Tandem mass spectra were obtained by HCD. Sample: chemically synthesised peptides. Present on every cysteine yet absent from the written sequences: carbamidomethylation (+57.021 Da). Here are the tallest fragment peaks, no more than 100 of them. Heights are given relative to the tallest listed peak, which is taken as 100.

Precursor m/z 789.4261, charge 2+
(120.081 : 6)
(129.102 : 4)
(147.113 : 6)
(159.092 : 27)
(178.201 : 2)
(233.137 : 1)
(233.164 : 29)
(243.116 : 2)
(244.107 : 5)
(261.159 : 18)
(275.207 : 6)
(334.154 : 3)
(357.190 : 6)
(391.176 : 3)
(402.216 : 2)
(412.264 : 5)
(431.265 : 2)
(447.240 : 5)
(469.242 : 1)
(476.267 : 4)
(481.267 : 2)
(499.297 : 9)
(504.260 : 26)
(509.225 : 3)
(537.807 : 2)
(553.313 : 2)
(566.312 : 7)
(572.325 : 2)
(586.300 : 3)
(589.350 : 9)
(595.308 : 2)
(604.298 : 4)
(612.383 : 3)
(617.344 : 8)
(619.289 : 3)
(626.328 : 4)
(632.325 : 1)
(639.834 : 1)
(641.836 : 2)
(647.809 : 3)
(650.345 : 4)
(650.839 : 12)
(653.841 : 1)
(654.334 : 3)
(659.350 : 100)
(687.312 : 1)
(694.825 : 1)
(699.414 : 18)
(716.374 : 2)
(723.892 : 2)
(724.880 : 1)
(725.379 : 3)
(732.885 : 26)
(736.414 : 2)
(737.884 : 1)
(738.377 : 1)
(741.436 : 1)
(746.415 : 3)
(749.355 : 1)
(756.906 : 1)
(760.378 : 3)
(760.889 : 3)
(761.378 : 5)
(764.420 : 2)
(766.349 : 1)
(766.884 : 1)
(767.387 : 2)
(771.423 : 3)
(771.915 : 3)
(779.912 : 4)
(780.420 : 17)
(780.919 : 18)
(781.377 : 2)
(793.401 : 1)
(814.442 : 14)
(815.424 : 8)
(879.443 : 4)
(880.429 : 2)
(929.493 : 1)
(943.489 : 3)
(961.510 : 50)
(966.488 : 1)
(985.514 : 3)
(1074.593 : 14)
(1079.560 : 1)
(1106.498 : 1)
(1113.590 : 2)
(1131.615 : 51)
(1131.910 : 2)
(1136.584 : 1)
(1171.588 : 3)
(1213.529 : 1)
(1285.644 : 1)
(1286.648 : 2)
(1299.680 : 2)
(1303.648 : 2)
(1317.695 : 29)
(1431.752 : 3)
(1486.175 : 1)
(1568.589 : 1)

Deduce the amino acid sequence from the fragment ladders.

With m/z 789.4261 and charge 2+, the precursor has a neutral mass of 1576.838 Da.

The y series is read from the C-terminus and starts from water plus a proton (19.018):
y1 147.113: +128.095 = K
y2 275.207: +128.094 = K
y3 412.264: +137.057 = H
y4 499.297: +87.033 = S
y5 612.383: +113.086 = L/I
y6 699.414: +87.031 = S
y7 814.442: +115.028 = D
y8 961.510: +147.068 = F
y9 1074.593: +113.083 = L/I
y10 1131.615: +57.022 = G
y11 1317.695: +186.080 = W
The whole peptide (MH+) lies 260.15 above the last y ion, matching a mass that would fit F + L/I

Reading the b ions from the N-terminus, with a proton (1.007) as the start:
b2 261.159: +260.152 = a mass that would fit F + L/I
b3 447.240: +186.081 = W
b4 504.260: +57.020 = G
b5 617.344: +113.084 = L/I
b6 764.420: +147.076 = F
b7 879.443: +115.023 = D
b9 1079.560: +200.117 = a mass that would fit L/I + S, or T + V
b11 1303.648: +224.088 = a mass that would fit H + S
b12 1431.752: +128.104 = K
(MH+ - H2O) less the final b ion: 128.08 = K

These singly charged ions give only part of the sequence: [gap 260.152]WGLFDSLSHKK. L = Leu or Ile.

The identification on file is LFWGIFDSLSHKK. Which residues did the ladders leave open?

260.152 Da is LF, whose residues add up to 260.152.
Calculated mass 1576.840 Da; observed 1576.838 Da.

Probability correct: 99%
Annotated peaks:
659.350 y11^2
1131.615 y10
961.510 y8
1317.695 y11
233.164 a2
159.092 imm(W)
504.260 b4
732.885 y12^2
261.159 b2
780.919 prec-17^2
699.414 y6
780.420 prec-18^2
1074.593 y9
814.442 y7
650.839 y11-17^2
499.297 y4
589.350 a5
617.344 b5
566.312 y10^2
357.190 int WGI
120.081 imm(F)
275.207 y2
147.113 y1
244.107 int WG
447.240 b3
412.264 y3
650.345 y11-18^2
476.267 a4
879.443 b7
129.102 y1-18
612.383 y5
391.176 int FWG
1431.752 b12
334.154 int FW
716.374 b12^2
764.420 b6
1286.648 b11-18+i
1299.680 y11-18
1303.648 b11
736.414 a6
1079.560 b9
1285.644 b11-18